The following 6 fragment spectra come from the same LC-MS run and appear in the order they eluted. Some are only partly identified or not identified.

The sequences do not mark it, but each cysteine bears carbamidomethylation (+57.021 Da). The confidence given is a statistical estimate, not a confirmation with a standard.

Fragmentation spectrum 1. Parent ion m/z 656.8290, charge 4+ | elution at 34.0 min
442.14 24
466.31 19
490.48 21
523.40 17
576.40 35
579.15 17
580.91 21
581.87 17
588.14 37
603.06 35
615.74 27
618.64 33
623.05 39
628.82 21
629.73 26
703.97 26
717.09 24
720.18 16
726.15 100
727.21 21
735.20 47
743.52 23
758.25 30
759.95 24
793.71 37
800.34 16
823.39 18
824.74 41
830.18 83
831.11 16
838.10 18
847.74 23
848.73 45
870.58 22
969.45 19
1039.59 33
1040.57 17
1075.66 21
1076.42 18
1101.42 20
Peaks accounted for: 576.40 is y5, 588.14 is b10++, 717.09 is y13-H2O++ or y19+++, 726.15 is y13++, 735.20 is b20+++ or b13-H2O++, 759.95 is y20+++, 793.71 is b14++, 823.39 is y7, 830.18 is y22+++, 847.74 is y15++, 969.45 is y17++, 1039.59 is y9, 1040.57 is y9 isotope
Top candidate: HPLKPDNQPFPQSVSESCPGKFK
Probability correct: 99%
Backbone bonds with an ion: 8 of 22

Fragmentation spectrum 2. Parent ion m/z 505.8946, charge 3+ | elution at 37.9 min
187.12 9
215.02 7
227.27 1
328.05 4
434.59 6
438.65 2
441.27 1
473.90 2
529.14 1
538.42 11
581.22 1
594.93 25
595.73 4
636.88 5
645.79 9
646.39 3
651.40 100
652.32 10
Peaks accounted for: 187.12 is a2, 215.02 is b2, 441.27 is b4, 473.90 is y8++, 538.42 is y9++, 651.40 is y11++
Top candidate: LTPEEMMDSSTFK
Probability correct: 90%
Backbone bonds with an ion: 3 of 12

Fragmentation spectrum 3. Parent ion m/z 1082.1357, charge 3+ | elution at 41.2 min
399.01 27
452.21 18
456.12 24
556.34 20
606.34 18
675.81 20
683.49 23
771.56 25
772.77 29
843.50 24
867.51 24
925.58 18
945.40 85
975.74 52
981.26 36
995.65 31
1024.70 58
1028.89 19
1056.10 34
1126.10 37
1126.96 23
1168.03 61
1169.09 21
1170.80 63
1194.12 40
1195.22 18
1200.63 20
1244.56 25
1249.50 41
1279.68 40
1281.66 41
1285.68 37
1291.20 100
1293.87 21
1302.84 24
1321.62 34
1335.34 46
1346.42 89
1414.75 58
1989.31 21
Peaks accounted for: none
Top candidate: unassigned

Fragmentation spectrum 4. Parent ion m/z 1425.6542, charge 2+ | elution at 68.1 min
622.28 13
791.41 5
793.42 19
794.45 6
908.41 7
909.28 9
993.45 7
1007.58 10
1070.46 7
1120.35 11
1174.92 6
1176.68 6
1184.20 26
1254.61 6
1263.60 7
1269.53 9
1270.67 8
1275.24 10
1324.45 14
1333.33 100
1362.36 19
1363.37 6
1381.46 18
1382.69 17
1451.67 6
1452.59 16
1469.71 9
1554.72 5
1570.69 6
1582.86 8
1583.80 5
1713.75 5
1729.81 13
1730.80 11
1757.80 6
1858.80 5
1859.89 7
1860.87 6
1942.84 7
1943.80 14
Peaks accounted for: 622.28 is b6, 793.42 is y6, 794.45 is y6 isotope, 908.41 is y7, 993.45 is b10, 1007.58 is y8, 1263.60 is y10-NH3, 1269.53 is b12, 1270.67 is b12 isotope, 1381.46 is y11 or y24-H2O++, 1451.67 is b14-H2O, 1452.59 is b14-NH3, 1469.71 is b14, 1570.69 is b15, 1713.75 is b16-NH3, 1730.80 is b16, 1942.84 is b18
Top candidate: ADVQAHGEGQEFSITCLVDEEEMKK
Probability correct: 90%
Backbone bonds with an ion: 9 of 24

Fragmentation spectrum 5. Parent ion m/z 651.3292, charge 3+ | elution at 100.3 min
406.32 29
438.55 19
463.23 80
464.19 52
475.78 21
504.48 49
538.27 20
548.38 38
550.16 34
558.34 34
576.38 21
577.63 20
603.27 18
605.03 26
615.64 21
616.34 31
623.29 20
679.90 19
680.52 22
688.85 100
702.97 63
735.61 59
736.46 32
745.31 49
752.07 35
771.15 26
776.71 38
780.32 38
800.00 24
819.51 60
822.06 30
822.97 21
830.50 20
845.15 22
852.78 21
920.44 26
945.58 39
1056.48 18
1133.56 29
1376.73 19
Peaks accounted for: 463.23 is y4, 504.48 is y9++, 558.34 is y5-H2O, 576.38 is y5, 679.90 is b13-H2O++, 688.85 is b13++, 745.31 is b14++, 945.58 is b9, 1376.73 is b13
Top candidate: TCLSLLSLGTCLGLACGR
Probability correct: 60%

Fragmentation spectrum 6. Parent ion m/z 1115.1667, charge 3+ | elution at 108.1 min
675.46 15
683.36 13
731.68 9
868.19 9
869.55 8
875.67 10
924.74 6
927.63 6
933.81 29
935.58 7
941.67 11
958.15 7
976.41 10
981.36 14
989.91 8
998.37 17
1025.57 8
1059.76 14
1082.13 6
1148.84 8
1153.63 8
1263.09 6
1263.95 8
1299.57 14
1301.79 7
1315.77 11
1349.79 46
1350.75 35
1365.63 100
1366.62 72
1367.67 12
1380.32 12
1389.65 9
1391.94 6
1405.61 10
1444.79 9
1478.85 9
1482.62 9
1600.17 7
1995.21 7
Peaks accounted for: 683.36 is y11++, 924.74 is b16-H2O++, 933.81 is b16++, 976.41 is b8, 981.36 is b17-H2O++ or b17-NH3++, 989.91 is b17++, 1025.57 is y8, 1153.63 is y9, 1365.63 is y11, 1366.62 is y11 isotope, 1380.32 is b23++, 1405.61 is b12, 1478.85 is y12, 1482.62 is b25++
Top candidate: KDDIM(+15.99)LDEGMLQSLMELPDQYNYGM(+15.99)YAK
Probability correct: 50%
Alternative assignments: KDDIMLDEGMLQSLM(+15.99)ELPDQYNYGM(+15.99)YAK (confidence 20%); KDDIMLDEGM(+15.99)LQSLMELPDQYNYGM(+15.99)YAK (confidence 20%)

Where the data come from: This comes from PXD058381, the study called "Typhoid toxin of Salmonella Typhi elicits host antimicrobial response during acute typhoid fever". Organism(s): Homo sapiens. Plasma proteomics of human participants challenged with wild-type toxigenic or toxin-negative Salmonella Typhi, compared with uninfected baseline samples. The study asks which host proteins are released in response to typhoid toxin during bacteraemia. Conditions of this sample: material: blood plasma, immunodepleted of 14 abundant proteins. enzyme=trypsin. The mass spectrometer used was LTQ Orbitrap Elite, with CID as the fragmentation method. Fragments were measured at unit resolution, so match them within 0.5 m/z.